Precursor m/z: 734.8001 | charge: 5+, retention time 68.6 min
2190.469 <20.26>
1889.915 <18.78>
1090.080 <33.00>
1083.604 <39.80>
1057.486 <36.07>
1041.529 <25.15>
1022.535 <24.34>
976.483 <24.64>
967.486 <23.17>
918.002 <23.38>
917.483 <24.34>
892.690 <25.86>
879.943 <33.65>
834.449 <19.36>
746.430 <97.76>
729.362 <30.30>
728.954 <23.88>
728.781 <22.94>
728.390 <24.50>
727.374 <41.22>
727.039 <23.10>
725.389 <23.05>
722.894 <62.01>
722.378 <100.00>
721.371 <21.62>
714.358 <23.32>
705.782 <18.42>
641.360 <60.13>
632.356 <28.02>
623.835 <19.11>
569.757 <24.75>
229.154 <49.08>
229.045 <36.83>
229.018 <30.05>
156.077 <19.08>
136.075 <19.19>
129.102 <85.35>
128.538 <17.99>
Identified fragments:
mz,ion
229.154,y2
632.356,b12-H2O++
641.360,b12++
722.378,y15++
727.039,y22+++
727.374,y22+++ M+1
746.430,b14++
1022.535,y10
1041.529,y21++
1083.604,b10
1090.080,y22++
Call: KRLLEGSLGEPTPLPPPTSQQPPVGAPHRASGTSPL
Match probability: 60%

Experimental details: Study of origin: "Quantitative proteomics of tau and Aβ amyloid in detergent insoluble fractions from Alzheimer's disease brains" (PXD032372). The sample analysed here came from Homo sapiens. Conditions of this sample: material: frontal cortex; clinical group: Alzheimer's disease. The protease here was Lys-N. Instrument: Orbitrap Eclipse (fragmentation by HCD).